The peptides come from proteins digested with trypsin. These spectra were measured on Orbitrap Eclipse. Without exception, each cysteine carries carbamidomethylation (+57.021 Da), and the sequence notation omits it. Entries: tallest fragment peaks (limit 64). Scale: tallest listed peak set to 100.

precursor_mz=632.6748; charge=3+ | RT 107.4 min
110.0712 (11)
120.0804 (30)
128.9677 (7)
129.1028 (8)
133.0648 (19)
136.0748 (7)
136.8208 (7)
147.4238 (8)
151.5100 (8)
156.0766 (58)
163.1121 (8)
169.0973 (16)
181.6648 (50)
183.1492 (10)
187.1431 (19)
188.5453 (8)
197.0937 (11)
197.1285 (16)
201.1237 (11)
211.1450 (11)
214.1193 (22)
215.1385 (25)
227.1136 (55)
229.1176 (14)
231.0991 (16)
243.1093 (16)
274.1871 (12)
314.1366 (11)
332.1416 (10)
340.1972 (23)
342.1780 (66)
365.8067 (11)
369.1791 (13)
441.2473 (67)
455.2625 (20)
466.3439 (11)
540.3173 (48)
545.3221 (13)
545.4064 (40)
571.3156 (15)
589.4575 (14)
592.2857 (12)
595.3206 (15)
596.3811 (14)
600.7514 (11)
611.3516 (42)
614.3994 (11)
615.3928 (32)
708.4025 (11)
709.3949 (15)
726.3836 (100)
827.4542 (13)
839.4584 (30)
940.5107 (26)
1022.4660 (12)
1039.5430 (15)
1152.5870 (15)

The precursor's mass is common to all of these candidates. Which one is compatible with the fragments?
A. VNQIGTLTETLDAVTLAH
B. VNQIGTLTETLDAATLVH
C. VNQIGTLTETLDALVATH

A, that is, VNQIGTLTETLDAVTLAH. Matched b and y ions stand at 13 for A, 10 for B and 10 for C.

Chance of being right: 99%
Peaks accounted for: immonium H (110.0712), y1+ (156.0766), int(TL-CO) (187.1431), b2-NH3+ (197.0937), int(TL-H2O) (197.1285), int(VT) (201.1237), b2+ (214.1193), int(TL) (215.1385), y2+ (227.1136), int(LD) (229.1176), int(TE) (231.0991), int(NQ) (243.1093), y3+ (340.1972), b3+ (342.1780), y4+ (441.2473), b4+ (455.2625), y5+ (540.3173), b6-H2O+ (595.3206), y6+ (611.3516), b7-H2O+ (708.4025), b7-NH3+ (709.3949), y7+ (726.3836), b8+ (827.4542), y8+ (839.4584), y9+ (940.5107), b10-H2O+ (1039.5430), y11-H2O+ (1152.5870)